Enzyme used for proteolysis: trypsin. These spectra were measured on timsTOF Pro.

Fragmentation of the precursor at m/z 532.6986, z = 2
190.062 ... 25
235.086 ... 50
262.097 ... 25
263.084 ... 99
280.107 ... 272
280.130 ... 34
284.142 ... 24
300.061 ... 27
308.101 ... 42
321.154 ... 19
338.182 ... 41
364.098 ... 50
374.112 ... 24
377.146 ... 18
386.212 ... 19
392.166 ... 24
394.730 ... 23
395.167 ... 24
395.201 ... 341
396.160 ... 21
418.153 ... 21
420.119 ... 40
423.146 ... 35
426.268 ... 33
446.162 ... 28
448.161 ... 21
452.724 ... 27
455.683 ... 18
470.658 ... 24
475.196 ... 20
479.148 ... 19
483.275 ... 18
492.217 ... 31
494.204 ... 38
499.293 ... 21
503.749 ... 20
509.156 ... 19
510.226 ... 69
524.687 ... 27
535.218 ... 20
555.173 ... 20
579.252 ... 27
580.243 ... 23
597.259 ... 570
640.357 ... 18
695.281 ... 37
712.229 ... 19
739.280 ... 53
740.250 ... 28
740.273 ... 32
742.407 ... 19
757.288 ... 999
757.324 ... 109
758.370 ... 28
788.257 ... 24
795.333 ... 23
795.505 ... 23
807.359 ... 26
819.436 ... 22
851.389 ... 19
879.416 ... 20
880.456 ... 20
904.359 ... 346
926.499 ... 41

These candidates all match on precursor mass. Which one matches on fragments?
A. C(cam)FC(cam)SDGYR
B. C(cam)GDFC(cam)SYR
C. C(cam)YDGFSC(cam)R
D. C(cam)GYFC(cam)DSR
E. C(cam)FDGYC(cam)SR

It's A: C(cam)FC(cam)SDGYR.

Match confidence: 0.99
Fragment ions: 757.288 is y6, 597.259 is y5, 904.359 is y7, 395.201 is y3, 280.107 is a2, 510.226 is y4, 739.280 is y6-H2O, 308.101 is b2, 338.182 is y2, 420.119 is C(cam)SDG internal, 423.146 is SDGY internal, 740.273 is y6-NH3, 492.217 is y4-H2O, 579.252 is y5-H2O, 580.243 is y5-NH3, 555.173 is b4, 321.154 is y2-NH3